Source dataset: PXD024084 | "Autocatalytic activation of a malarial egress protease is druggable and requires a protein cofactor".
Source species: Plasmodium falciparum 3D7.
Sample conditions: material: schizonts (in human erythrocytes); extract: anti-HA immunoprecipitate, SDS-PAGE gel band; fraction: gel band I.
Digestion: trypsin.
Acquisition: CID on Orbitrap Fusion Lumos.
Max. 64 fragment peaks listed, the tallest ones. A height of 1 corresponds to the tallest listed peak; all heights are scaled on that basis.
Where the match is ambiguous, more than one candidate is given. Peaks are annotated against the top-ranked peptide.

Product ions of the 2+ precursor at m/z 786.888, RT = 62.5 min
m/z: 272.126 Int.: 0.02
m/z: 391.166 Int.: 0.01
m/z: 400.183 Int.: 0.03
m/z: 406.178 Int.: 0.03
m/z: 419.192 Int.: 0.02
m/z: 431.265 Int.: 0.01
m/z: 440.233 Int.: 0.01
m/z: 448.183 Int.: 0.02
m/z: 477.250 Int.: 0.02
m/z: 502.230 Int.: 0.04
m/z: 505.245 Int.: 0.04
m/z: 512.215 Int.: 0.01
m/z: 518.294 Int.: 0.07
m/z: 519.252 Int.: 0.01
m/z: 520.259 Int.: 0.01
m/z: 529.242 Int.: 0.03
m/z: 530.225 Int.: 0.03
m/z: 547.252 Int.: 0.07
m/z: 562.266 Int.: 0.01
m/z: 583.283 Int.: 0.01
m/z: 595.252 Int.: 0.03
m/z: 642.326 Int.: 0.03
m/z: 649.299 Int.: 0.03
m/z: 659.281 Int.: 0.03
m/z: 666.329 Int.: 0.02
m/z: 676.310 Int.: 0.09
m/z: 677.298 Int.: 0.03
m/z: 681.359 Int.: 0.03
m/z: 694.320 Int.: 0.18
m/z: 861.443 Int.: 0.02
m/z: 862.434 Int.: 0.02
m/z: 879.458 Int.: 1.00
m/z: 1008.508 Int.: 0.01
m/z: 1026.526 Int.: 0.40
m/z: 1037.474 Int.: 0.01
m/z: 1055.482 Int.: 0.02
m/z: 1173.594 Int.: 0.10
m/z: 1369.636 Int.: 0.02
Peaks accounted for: 431.27 -> y4; 518.29 -> y5 +S; 681.36 -> y6 +Y; 879.46 -> y8 +PT; 440.23 -> y8++; 1026.53 -> y9 +F; 1173.59 -> y10 +F; 272.13 -> b3 +VGD; 400.18 -> b4 +Q; 547.25 -> b5 +F; 694.32 -> b6 +F; 1055.48 -> b9 +PTY; 1369.64 -> b12 +SNL; 861.44 -> y8-H2O; 862.43 -> y8-NH3; 1008.51 -> y9-H2O; 642.33 -> y11-H2O++; 529.24 -> b5-H2O; 530.23 -> b5-NH3; 676.31 -> b6-H2O; 677.30 -> b6-NH3; 1037.47 -> b9-H2O; 666.33 -> a6; 448.18 -> internal GDQF; 520.26 -> internal QFFP
Peptide matches:
1. VGDQFFPTYSNLGK (confident, 99%)
Explained intensity: 88%
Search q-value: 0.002
From protein: Merozoite surface protein MSA180 (PF3D7_1014100, Q8IJQ4)
Protein positions: 783-796
Protein's organism: Plasmodium falciparum
Precursor neutral mass: 1571.761 Da
Stretches of unproven order: V1-D3, P7-T8, N11-L12, G13-K14